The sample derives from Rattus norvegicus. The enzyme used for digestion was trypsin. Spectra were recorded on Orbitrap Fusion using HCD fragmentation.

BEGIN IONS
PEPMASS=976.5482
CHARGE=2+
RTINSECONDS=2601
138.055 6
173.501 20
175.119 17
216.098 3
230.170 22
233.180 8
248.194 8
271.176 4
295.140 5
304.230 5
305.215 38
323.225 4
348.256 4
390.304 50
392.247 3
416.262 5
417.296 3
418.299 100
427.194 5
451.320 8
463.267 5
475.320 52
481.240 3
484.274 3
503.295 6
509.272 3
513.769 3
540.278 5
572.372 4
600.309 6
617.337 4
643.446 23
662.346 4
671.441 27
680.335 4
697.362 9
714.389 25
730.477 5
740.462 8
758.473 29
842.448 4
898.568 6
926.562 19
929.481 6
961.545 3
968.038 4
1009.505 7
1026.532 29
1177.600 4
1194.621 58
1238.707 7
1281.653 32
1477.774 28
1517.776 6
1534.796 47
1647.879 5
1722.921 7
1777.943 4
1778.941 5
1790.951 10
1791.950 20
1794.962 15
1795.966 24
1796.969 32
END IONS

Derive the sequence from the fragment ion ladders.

Given a precursor m/z of 976.5482 and a charge of 2+, the neutral mass equals 1951.082 Da.

Here is the y series, read from the C-terminus and starting from water plus a proton (19.018):
y1 175.119: +156.101 = R
y3 416.262: +241.143 = a gap that fits L/I + Q (order open)
y4 503.295: +87.033 = S
y5 617.337: +114.042 = N
y6 714.389: +97.052 = P
y7 842.448: +128.059 = Q
y8 929.481: +87.033 = S
y9 1026.532: +97.051 = P
y11 1194.621: +168.089 = a gap that fits A + P (order open)
y12 1281.653: +87.032 = S
y14 1477.774: +196.121 = a gap that fits P + V (order open)
y15 1534.796: +57.022 = G
Mass difference, last y ion to MH+: 417.29 = L/I with the terminal +304.21

The b-ion series, read from the N-terminus, with a start of 1.007 (one proton):
b1 418.299: +417.292 = L/I with the terminal +304.21
b2 475.320: +57.021 = G
b3 572.372: +97.052 = P
b4 671.441: +99.069 = V
b5 758.473: +87.032 = S
b7 926.562: +168.089 = a gap that fits A + P (order open)
b ion 1238.707: +312.145 = an open gap

These steps get as far as (tmtpro)-LGPVS{168.089}PSQPNS{241.143}R, leaving the gaps open. L stands for leucine or isoleucine, which have the same mass.

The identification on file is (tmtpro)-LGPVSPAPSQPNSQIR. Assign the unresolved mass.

The gap of 168.089 is PA, calculated 168.090.
The gap of 241.143 is QI, calculated 241.143.
Calculated mass 1951.081 Da; observed 1951.082 Da.

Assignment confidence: secure, 99%
Marked peaks: 175.119: y1+; 216.098: internal SQ; 271.176: y2-NH3+; 305.215: intact tag; 390.304: a1+; 416.262: y3+; 418.299: b1+; 427.194: internal SQPN; 475.320: b2+; 481.240: internal PAPSQ; 503.295: y4+; 513.769: y9++; 540.278: y10-H2O++; 572.372: b3+; 600.309: y5-NH3+; 617.337: y5+; 643.446: a4+; 671.441: b4+; 697.362: y6-NH3+; 714.389: y6+; 730.477: a5+; 740.462: b5-H2O+; 758.473: b5+; 842.448: y7+; 898.568: a7+; 926.562: b7+; 929.481: y8+; 968.038: precursor-NH3++; 1009.505: y9-NH3+; 1026.532: y9+; 1177.600: y11-NH3+; 1194.621: y11+; 1238.707: b10+; 1281.653: y12+; 1477.774: y14+; 1517.776: y15-NH3+; 1534.796: y15+; 1647.879: b14-NH3+